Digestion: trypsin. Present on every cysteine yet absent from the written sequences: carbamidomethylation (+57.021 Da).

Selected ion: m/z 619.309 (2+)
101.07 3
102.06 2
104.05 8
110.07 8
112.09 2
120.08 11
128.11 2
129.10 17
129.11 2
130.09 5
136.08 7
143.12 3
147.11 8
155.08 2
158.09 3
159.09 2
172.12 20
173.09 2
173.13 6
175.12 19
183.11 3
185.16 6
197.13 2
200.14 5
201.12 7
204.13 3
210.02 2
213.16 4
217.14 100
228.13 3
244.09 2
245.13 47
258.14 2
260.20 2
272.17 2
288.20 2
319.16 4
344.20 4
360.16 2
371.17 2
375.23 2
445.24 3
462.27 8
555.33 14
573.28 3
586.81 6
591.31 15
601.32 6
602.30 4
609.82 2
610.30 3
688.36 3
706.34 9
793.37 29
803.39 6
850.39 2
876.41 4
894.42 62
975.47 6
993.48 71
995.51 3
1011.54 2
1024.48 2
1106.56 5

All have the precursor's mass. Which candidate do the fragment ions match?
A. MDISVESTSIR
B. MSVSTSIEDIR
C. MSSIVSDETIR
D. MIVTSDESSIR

Answer: D (MIVTSDESSIR). The b and y ion matches total 5 for A, 4 for B, 3 for C and 13 for D.

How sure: 99%
Identified fragments: a2+ = 217.14, y9+ = 993.48, y8+ = 894.42, b2+ = 245.13, y7+ = 793.37, y1+ = 175.12, y5+ = 591.31, y6+ = 706.34, imm(M) = 104.05, y4+ = 462.27, VT internal = 201.12, y9-H2O+ = 975.47, VT-CO internal = 173.13, IV-CO internal = 185.16, y10+ = 1106.56, y8-H2O+ = 876.41, IV internal = 213.16, b3+ = 344.20, precursor-H2O++ = 610.30, b4+ = 445.24, y1-NH3+ = 158.09, VT-H2O internal = 183.11, imm(R-NH3) = 112.09, imm(E) = 102.06, y2+ = 288.20, imm(R) = 129.11, y3+ = 375.23